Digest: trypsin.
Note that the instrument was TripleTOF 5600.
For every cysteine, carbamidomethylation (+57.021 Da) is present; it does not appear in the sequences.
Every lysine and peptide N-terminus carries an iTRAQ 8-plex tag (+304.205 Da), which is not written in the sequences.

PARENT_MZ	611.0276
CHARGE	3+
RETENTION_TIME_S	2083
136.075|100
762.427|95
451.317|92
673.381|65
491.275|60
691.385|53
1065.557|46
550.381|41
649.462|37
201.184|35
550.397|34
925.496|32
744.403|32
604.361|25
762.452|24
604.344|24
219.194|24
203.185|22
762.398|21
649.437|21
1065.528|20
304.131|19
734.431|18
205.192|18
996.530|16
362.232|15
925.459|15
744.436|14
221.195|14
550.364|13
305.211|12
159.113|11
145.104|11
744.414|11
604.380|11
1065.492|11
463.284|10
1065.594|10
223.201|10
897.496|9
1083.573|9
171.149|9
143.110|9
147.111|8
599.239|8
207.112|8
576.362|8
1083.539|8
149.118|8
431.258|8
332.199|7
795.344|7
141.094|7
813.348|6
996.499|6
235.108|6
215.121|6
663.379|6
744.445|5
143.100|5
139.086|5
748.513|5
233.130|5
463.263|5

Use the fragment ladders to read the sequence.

For precursor m/z 611.0276 and charge 3+: neutral mass 1830.061 Da.

Here is the y series, read from the C-terminus and starting from water plus a proton (19.018):
y1 451.317: +432.299 = K(+304.21)
y2 550.381: +99.064 = V
y3 649.462: +99.081 = V
y4 748.513: +99.051 = V
Whole peptide (MH+) minus the last y ion: 1082.56 = an open gap

We read the b series from the N-terminus, starting from a proton (1.007):
b1 362.232: +361.225 = G with the terminal +304.21
b2 491.275: +129.043 = E
b3 604.361: +113.086 = L/I
b4 691.385: +87.024 = S
b5 762.427: +71.042 = A
b6 925.496: +163.069 = Y
b7 996.530: +71.034 = A
b8 1083.573: +87.043 = S

The spectrum is assigned to GELSAYASVVVK, calculated mass 1830.071 Da. Telling L from I takes more than these masses.

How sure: 99%
Fragment matches: [(451.317, "y1"), (550.381, "y2"), (649.462, "y3"), (748.513, "y4"), (362.232, "b1"), (491.275, "b2"), (604.361, "b3"), (691.385, "b4"), (762.427, "b5"), (925.496, "b6"), (996.530, "b7"), (1083.573, "b8"), (673.381, "b4-H2O"), (744.414, "b5-H2O"), (1065.557, "b8-H2O"), (463.284, "a2"), (576.362, "a3"), (734.431, "a5"), (897.496, "a6"), (207.112, "int(AY-CO)"), (235.108, "int(AY)"), (136.075, "immonium Y"), (305.211, "tag ion")]